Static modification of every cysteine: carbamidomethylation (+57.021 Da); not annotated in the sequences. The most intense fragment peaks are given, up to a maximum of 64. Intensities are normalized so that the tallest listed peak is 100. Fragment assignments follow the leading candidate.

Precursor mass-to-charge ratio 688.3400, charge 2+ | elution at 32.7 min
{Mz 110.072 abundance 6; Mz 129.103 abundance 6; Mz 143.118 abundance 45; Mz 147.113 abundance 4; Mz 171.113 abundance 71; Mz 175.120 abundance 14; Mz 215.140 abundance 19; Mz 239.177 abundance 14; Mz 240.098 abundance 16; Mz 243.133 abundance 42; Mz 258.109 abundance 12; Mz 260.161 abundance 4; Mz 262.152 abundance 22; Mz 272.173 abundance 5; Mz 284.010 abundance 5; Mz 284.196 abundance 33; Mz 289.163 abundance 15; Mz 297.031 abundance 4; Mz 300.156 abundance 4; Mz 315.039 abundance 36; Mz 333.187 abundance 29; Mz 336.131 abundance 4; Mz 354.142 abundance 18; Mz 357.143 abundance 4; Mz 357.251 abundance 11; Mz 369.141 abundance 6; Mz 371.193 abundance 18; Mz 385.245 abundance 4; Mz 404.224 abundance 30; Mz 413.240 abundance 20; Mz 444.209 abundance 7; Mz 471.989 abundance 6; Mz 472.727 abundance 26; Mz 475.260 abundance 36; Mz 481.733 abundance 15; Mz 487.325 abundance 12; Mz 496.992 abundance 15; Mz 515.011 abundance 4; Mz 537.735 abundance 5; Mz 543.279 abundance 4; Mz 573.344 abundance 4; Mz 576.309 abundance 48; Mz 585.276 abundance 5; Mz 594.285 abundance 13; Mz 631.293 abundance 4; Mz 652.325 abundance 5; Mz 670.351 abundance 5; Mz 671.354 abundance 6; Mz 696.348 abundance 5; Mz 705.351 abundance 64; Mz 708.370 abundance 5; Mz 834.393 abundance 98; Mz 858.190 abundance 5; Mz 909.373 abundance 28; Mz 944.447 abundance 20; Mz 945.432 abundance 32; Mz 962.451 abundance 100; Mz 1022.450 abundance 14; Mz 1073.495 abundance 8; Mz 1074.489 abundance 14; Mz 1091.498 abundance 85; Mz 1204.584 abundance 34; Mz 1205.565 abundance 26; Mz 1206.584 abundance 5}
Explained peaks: 175.120 (y1), 262.152 (y2), 333.187 (y3), 404.224 (y4), 475.260 (y5), 576.309 (y6), 705.351 (y7), 834.393 (y8), 962.451 (y9), 481.733 (y9(2+)), 1091.498 (y10), 1204.584 (y11), 652.325 (y12(2+)), 171.113 (b2), 284.196 (b3), 413.240 (b4), 944.447 (y9-H2O), 945.432 (y9-NH3), 472.727 (y9-H2O(2+)), 1073.495 (y10-H2O), 537.735 (y10-NH3(2+)), 594.285 (y11-NH3(2+)), 143.118 (a2), 385.245 (a4), 215.140 (internal-LE-CO), 240.098 (internal-EQ-H2O), 243.133 (internal-LE), 258.109 (internal-EQ), 371.193 (internal-LEQ)
Proposed peptide: AVLEQEETAAASR as its M+1 isotope (prob. 90%)
Modified residues: none | Elemental formula: C56H95N17O23 | Calculated monoisotopic mass: 1373.6787 Da | Organism: Homo sapiens | Residues the ladder does not order: none

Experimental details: Taxonomy: Homo sapiens. Peptides were produced with trypsin as the protease. The fragments were produced by HCD.